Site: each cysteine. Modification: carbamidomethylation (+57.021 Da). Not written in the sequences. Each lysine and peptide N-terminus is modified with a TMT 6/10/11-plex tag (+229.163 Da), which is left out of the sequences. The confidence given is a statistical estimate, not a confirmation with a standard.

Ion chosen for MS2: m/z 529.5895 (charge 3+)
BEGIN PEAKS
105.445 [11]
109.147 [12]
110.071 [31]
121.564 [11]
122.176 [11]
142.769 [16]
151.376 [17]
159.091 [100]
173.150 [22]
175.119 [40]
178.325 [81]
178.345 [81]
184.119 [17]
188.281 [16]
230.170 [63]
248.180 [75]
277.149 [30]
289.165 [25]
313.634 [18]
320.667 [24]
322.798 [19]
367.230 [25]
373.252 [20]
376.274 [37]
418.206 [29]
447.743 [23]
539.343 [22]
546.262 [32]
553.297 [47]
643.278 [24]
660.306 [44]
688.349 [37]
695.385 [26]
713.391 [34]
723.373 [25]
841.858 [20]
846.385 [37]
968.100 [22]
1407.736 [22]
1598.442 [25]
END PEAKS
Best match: HGESTWNQENR
Conf.: confident
Mods: only the fixed ones
Matched intensity: 47%
Bonds covered: 9 of 10
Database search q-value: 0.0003
Protein match: Phosphoglycerate mutase 2 (PGAM2, P15259)
Stretches of unproven order: G2-E3
Peak identities: 159.091 [immonium W] | 230.170 [cleaved tag] | 553.297 [b3] | 660.306 [y5] | 175.119 [y1] | 846.385 [y6] | 546.262 [y4] | 110.071 [immonium H] | 277.149 [b3++] | 418.206 [y3] | 289.165 [y2] | 367.230 [b1] | 723.373 [b5-H2O] | 320.667 [b4++] | 643.278 [y5-NH3] | 184.119 [b1++]

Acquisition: The sample derives from Homo sapiens. Sample details: material: lower extremity artery. Protease for the digest: trypsin. Data were collected with HCD fragmentation on TripleTOF 5600.